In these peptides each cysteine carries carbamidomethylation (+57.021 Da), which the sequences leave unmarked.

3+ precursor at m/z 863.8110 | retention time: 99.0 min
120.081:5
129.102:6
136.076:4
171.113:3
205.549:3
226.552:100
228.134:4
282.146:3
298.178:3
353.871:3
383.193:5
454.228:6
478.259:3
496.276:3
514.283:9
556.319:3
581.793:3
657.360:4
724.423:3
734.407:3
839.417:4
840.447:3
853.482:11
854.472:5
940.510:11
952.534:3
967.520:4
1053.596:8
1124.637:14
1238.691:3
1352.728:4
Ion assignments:
  556.319 y4
  657.360 y5
  853.482 y7
  940.510 y8
  1053.596 y9
  1124.637 y10
  514.283 b5
  724.423 b7
  967.520 b9
  1352.728 b13
  129.102 y1-18
  282.146 b3-18
  383.193 b4-18
  496.276 b5-18
  171.113 a2
  298.178 int LSP
  454.228 int PLNE
  120.081 imm F
  136.076 imm Y
Putative peptide: PTTTLPLNELSANIALSPVTFYVK (90%)
Precursor mass error: +0.4 ppm | Share of listed intensity explained: 44% | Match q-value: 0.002 | Protein: Uncharacterized protein (CBS1_07155, A0AAE5XCQ6) | Position in protein: 299-322 | Protein's organism: Fervidobacterium changbaicum | Precursor neutral mass: 2588.411 Da | Order not fixed by the main ion series: P1-L5, P6-L7, N8-E9, L10-N13, P18-V19, F21-K24

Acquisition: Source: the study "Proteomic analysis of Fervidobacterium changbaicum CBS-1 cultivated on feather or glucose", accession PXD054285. Origin (species): Fervidobacterium changbaicum. Sample details: strain: CBS-1; genome: CP026721. Digested with trypsin. Data were collected on Orbitrap Exploris 480.